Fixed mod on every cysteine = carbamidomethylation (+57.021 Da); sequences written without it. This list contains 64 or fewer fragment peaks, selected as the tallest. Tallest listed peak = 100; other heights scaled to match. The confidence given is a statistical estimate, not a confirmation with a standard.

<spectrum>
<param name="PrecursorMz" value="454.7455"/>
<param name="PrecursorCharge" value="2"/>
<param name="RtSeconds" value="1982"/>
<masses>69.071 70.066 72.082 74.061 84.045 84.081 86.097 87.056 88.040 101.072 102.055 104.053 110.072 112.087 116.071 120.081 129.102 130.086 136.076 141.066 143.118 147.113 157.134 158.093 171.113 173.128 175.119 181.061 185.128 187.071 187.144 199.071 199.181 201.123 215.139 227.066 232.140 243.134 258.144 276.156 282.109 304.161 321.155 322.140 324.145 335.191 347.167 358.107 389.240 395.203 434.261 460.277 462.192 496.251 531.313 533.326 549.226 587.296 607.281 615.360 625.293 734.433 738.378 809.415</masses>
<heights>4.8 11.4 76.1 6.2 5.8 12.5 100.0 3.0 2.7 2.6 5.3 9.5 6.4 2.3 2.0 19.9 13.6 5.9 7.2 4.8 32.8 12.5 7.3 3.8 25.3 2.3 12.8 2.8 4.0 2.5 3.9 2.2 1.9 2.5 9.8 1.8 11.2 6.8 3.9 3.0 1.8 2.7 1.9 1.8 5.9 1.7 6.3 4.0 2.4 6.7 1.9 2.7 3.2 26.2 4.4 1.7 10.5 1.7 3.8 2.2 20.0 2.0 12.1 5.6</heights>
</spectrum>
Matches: {"VAIETGYR": "almost certain"}
PTMs: none
Molecular formula: C40H65N11O13
Calculated monoisotopic mass: 907.4763 Da
Mass error: +0.1 ppm
Explained intensity: 65%
Cleavages seen: 6 of 7
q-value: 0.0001
Measured neutral mass: 907.476 Da
Order taken from the database: G6-Y7
Assignments:
- imm(L/I), 86.097
- imm(V), 72.082
- a2+, 143.118
- y4+, 496.251
- b2+, 171.113
- y5+, 625.293
- y1+, 175.119
- y6+, 738.378
- int. IE-CO, 215.139
- int. AI-CO, 157.134
- imm(Y), 136.076
- int. IE, 243.134
- y3+, 395.203
- imm(T), 74.061
- imm(E-H2O), 84.045
- y7+, 809.415
- imm(E), 102.055
- int. AI, 185.128
- y5-H2O+, 607.281
- y1-NH3+, 158.093
- imm(R-NH3), 112.087
- y2-NH3+, 321.155
- int. TGY, 322.140

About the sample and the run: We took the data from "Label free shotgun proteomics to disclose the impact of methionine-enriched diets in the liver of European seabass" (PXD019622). Sample source (organism): Dicentrarchus labrax. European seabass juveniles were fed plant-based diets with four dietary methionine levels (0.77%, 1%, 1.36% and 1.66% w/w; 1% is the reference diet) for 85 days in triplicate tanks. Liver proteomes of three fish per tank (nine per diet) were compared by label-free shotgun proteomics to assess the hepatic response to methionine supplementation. Experimental condition: material: liver; time: 85 days of feeding. Proteolytic enzyme: trypsin. The instrument used was Q Exactive.